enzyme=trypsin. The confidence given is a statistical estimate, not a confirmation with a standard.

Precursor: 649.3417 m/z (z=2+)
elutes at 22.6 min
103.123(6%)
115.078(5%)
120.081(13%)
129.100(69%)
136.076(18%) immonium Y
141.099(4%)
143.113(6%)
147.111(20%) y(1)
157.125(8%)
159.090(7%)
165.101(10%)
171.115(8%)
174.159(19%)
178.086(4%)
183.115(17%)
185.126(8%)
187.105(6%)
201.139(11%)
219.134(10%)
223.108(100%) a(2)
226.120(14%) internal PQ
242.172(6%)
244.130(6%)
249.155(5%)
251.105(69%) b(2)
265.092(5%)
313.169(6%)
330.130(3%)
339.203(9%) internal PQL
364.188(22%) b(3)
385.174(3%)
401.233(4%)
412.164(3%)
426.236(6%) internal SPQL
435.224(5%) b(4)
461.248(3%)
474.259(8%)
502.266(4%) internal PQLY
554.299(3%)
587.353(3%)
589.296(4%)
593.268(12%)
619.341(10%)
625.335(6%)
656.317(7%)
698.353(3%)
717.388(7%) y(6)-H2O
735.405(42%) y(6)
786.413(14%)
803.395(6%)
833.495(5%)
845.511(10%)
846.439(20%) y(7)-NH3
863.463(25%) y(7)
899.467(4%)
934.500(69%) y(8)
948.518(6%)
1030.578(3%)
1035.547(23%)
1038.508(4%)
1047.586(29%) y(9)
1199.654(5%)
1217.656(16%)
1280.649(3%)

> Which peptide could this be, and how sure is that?
SYLAQSPQLYK (prob. 99%)